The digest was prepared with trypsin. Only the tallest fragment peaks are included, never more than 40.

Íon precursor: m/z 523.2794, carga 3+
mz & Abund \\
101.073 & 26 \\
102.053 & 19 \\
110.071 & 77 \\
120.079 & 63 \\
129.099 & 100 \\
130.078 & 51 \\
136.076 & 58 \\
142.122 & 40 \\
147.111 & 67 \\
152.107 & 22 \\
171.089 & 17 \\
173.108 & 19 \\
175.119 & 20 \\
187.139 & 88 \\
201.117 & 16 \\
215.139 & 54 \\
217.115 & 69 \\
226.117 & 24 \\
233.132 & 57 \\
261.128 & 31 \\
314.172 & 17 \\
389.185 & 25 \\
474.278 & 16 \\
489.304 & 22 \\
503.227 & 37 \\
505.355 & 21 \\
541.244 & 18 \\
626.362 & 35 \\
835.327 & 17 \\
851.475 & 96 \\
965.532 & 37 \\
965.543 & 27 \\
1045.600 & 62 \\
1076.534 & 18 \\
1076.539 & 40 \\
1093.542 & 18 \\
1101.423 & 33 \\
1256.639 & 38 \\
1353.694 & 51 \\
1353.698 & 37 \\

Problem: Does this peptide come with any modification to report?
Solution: None.

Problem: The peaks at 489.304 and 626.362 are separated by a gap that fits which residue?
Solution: With a residue mass of 137.059, histidine (H) matches the gap of 137.058.

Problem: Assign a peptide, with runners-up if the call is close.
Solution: LTPYQNPQHASAIK
Conf.: 0.99
Could also be: none close

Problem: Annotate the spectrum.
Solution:
147.111	y(1)
489.304	y(5)
626.362	y(6)
851.475	y(8)
1256.639	y(11)
1353.694	y(12)
215.139	b(2)
389.185	internal-PYQ
503.227	internal-PYQN
101.073	Imm-Q
110.071	Imm-H
136.076	Imm-Y

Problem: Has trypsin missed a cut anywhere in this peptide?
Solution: None present.

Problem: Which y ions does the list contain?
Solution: y1, y5, y6, y8, y11 and y12.

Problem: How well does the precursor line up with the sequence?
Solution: The calculated m/z comes out at 523.2791, for an error of +0.6 ppm.

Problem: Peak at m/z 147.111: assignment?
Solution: Ion y(1) is the peak at m/z 147.111: the last residue (K), charge 1+.